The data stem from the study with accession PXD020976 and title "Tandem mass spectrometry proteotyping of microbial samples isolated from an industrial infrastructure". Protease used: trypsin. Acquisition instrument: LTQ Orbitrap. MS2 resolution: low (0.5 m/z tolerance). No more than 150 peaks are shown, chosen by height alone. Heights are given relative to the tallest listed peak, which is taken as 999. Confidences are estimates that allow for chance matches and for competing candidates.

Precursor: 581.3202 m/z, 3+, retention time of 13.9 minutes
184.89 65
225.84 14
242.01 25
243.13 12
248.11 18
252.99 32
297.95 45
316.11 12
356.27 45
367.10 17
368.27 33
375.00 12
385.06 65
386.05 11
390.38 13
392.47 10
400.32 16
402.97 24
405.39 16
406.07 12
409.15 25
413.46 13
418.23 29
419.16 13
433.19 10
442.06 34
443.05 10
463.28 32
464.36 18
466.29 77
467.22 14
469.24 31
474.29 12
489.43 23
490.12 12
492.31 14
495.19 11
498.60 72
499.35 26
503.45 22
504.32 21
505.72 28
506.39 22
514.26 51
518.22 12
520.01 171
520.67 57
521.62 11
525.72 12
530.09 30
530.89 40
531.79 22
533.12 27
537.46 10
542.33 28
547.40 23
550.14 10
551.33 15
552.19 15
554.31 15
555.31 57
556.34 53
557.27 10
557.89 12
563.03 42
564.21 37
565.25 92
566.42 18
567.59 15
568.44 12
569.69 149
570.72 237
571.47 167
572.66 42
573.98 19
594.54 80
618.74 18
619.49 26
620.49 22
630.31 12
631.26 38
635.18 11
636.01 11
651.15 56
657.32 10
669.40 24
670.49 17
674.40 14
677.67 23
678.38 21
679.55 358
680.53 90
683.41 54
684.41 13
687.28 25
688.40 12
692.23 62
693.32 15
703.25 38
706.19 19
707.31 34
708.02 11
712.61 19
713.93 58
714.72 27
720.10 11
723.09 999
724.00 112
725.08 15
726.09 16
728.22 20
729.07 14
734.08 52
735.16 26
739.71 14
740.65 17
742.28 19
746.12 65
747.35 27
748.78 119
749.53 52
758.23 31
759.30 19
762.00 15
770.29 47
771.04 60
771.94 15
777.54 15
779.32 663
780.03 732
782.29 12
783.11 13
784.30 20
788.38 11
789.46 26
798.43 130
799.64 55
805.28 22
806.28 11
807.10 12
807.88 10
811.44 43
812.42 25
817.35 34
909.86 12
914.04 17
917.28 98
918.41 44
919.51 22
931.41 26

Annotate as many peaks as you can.
b2: 184.89
b3: 297.95
b4: 385.06
b4 M+1: 386.05
b5: 442.06
b5 M+1: 443.05
y16³⁺: 520.01
b6: 555.31
y12²⁺: 594.54
y6: 631.26
y14²⁺: 679.55
b7: 683.41
b7 M+1: 684.41
y15²⁺: 723.09
y7: 746.12
y16²⁺: 779.32
b17²⁺: 798.43
b9: 811.44
b9 M+1: 812.42
y8: 817.35
y9: 931.41

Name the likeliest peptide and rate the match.
ALISGLKGANADQDAGIK [0.99]

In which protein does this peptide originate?
Chaperonin GroEL (groL, A0A1C0XIF8, Ralstonia pickettii), residues 424 to 441; number of other genes with the same peptide: 2.

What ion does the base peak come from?
The identity of the m/z 723.09 peak is y15²⁺: the last 15 residues (SGLKGANADQDAGIK), charge 2+.

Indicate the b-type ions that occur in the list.
b2, b3, b4, b5, b6, b7, b9 and b17.